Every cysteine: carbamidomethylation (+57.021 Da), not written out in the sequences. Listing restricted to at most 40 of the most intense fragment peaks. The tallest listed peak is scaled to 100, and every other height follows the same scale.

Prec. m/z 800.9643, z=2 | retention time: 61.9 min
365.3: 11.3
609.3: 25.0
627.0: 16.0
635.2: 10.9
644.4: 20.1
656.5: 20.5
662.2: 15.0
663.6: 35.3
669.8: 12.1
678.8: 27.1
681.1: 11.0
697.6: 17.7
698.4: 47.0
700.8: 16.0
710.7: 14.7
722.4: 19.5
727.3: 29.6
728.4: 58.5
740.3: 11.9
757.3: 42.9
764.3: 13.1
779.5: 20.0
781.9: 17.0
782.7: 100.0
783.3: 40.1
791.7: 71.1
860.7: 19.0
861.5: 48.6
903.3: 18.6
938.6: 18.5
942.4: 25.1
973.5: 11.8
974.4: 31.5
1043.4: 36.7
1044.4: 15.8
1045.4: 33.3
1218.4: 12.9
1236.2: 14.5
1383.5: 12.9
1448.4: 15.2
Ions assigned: y_3 +LVK[+6.0201] at 365.3, y_6 +PHV at 698.4, y_7 +Y at 861.5, y_8 +L at 974.4, y_9 +A at 1045.4, y_12²⁺ +GGQ at 644.4, y_13²⁺ +L at 700.8, b_7 at 627.0, b_8 +L at 740.3, b_9 +Y at 903.3, b_14 at 1448.4, y_6-NH3 at 681.1, b_12-H2O at 1218.4, p-H2O²⁺ at 791.7
What it could be:
#1 EALGGQALYPHVLVK[+6.0201] | high
Modifications: a heavy SILAC label on K15
Cleavages seen: 8 of 14
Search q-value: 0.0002
Source protein: Heterogeneous nuclear ribonucleoprotein U-like protein 1 (Hnrnpul1, Q8VDM6)
Protein positions: 362-376
Observed mass: 1599.914 Da
Residues whose order the peaks leave open: E1-A2, G4-Q6, P10-V12, L13-V14

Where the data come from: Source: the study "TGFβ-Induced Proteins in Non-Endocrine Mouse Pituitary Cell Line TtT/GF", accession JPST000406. Sample species: Mus musculus. Protease used: trypsin. These spectra were measured on LTQ Orbitrap. Fragment tolerance: 0.5 m/z.